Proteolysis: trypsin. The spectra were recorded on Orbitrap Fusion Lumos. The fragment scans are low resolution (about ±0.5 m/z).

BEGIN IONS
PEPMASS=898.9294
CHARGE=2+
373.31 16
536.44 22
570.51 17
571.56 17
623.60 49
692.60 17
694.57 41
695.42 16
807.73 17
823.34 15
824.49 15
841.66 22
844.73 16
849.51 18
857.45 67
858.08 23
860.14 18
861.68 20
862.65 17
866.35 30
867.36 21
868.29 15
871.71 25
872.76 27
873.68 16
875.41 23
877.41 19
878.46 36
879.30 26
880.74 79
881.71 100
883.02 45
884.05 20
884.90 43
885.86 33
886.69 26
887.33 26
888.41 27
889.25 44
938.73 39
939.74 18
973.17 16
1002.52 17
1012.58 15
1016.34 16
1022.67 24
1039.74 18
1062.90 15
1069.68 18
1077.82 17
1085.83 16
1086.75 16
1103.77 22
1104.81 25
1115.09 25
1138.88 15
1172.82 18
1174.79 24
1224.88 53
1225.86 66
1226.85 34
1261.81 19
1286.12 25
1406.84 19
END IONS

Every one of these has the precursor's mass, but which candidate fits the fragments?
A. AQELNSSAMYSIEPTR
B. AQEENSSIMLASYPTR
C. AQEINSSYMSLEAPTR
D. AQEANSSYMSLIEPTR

B.

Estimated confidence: very high, 99%
Peak annotations:
ion	m/z
y3	373.31
y4	536.44
y5	623.60
y6	694.57
y7	807.73
y8	938.73
y10	1138.88
y11	1225.86
b10	1103.77
b11	1174.79
b12	1261.81
b8-H2O	841.66
b10-H2O	1085.83
b10-NH3	1086.75
b13-H2O	1406.84
y6 iso1	695.42
y8 iso1	939.74
y11 iso1	1226.85